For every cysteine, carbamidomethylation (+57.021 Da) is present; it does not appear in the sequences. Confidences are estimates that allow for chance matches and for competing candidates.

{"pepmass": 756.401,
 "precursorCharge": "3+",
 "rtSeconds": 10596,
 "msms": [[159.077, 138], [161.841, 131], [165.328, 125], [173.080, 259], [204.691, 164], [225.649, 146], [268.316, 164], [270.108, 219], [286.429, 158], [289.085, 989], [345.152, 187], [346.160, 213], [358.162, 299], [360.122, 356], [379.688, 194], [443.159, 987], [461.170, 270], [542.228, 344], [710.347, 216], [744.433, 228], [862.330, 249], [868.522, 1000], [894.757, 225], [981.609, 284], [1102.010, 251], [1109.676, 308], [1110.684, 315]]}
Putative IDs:
* (+42.01)-MDATVIDELQQILPIEQLR (prob. 90%)
Mods: acetylation on the N-terminus
Monoisotopic mass: 2266.1879 Da
Intensity explained: 61%
Backbone bonds with an ion: 6 of 18
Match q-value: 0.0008
Organism: Mus musculus
Order not fixed by the main ion series: M1-D2, V5-Q10, L13-R19
Fragment assignments: 289.085 (b2); 358.162 (int(IDE)); 360.122 (b3); 443.159 (b4-H2O); 461.170 (b4); 542.228 (b5-H2O); 868.522 (y7); 981.609 (y8); 1109.676 (y9); 1110.684 (y9 iso1)

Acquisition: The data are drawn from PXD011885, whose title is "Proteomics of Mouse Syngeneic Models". Derived from Mus musculus. Protein cleavage by trypsin. The instrument in this experiment was Q Exactive; ions were fragmented by HCD.